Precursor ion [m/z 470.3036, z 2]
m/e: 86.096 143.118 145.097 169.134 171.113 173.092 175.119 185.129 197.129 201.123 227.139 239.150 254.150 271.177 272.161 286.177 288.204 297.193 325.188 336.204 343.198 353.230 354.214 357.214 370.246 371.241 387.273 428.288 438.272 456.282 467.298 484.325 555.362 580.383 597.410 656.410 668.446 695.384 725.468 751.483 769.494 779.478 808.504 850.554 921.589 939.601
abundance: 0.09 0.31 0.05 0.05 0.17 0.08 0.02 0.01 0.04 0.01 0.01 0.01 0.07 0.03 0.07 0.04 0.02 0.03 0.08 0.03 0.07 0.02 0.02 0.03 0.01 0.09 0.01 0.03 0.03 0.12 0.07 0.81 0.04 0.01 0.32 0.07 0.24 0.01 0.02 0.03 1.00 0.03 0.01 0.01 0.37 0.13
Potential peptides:
#1 IGATILRVP	90%
#2 ALSLARLPV	5%
More than one peptide fits the precursor and some of the fragments.
Modified residues: none; Chemical formula: C43H78N12O11; Calculated mass: 938.5913 Da; Precursor error: +1.4 ppm; Cleavages seen: 5 of 8; Observed mass: 938.593 Da; Residues the ladder does not order: I1-G2, A3-T4, V8-P9
Fragment matches, taking the likeliest candidate: 371.241: y3 | 484.325: y4 | 597.410: y5 | 769.494: y7 | 171.113: b2 | 343.198: b4 | 456.282: b5 | 725.468: b7 | 197.129: y2-H2O | 353.230: y3-H2O | 354.214: y3-NH3 | 467.298: y4-NH3 | 580.383: y5-NH3 | 751.483: y7-H2O | 808.504: y8-H2O | 325.188: b4-H2O | 438.272: b5-H2O | 143.118: a2 | 428.288: a5 | 939.601: prec | 145.097: internal AT-CO | 173.092: internal AT | 286.177: internal ATI | 86.096: imm. L/I

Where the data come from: organism=Homo sapiens. The study characterises the HLA class I immunopeptidome of an Ewing sarcoma cell line expressing HLA-A*02:01 to find presented epitopes of the tumour-associated antigen LOXHD1. Cells were analysed before and after interferon gamma exposure, and the eluted peptides were fractionated into pools before LC-MS. Sample conditions: run type: fraction series; strain: SK-N-MC expressing HLA-A*02:01; material: cells; health: Ewing sarcoma; treatment: untreated; extract: HLA class I peptides (bb7.2 immunoprecipitation); fraction: 4. Data were acquired on peptides that had not been treated with a protease. The mass spectrometer was Orbitrap Fusion.